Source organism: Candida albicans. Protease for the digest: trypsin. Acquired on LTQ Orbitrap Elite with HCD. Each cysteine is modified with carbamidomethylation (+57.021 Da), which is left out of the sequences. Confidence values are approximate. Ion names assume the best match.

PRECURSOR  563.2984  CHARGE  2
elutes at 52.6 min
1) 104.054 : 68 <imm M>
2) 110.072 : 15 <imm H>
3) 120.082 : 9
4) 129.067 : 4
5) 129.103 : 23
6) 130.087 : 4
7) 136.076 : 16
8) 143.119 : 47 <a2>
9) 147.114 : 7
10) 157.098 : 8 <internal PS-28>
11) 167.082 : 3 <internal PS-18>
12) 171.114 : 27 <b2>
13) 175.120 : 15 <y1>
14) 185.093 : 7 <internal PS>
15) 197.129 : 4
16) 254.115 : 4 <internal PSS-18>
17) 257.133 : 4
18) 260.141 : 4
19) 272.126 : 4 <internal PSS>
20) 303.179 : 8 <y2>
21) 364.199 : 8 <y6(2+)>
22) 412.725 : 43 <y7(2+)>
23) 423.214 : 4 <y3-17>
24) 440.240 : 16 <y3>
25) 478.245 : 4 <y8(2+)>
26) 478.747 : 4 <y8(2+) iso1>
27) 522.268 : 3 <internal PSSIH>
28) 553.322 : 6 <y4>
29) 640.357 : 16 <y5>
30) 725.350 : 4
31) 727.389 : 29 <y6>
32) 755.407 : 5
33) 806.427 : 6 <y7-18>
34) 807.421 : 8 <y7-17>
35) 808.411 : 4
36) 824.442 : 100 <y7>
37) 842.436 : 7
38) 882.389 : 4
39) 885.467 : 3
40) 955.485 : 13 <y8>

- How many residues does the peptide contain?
  10 residues.

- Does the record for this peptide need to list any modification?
  None.

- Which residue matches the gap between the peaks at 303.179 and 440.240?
  It works out to 137.061, which fits histidine (H) (residue mass 137.059).

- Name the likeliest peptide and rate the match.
  GIMPSSIHQR
Posterior probability: 0.99

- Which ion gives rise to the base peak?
  m/z 824.442: y7, the last 7 residues (PSSIHQR), charge 1+.